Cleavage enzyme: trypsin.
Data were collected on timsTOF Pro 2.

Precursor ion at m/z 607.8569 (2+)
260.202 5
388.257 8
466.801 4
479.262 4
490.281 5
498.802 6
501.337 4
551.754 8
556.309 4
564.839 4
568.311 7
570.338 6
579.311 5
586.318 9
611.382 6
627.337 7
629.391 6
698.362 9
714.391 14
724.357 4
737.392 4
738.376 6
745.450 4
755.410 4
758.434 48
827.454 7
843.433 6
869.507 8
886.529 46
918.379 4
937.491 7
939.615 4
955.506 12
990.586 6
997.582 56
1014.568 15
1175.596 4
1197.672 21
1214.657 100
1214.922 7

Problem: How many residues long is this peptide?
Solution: Residue count: 10.

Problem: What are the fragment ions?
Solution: 260.202 = y2 +LK; 388.257 = y3 +Q; 501.337 = y4 +L; 629.391 = y5 +Q; 758.434 = y6 +E; 886.529 = y7 +K; 1014.568 = y8 +Q; 586.318 = b5; 714.391 = b6 +Q; 827.454 = b7 +L; 955.506 = b8 +Q; 869.507 = y7-NH3; 997.582 = y8-NH3; 498.802 = y8-H2O^2+; 568.311 = b5-H2O; 937.491 = b8-H2O

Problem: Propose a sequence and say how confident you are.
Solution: SLQKEQLQLK
Certainty: 99%

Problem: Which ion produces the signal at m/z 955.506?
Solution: The ion at m/z 955.506 is b8, corresponding to the first 8 residues (SLQKEQLQ), charge 1+.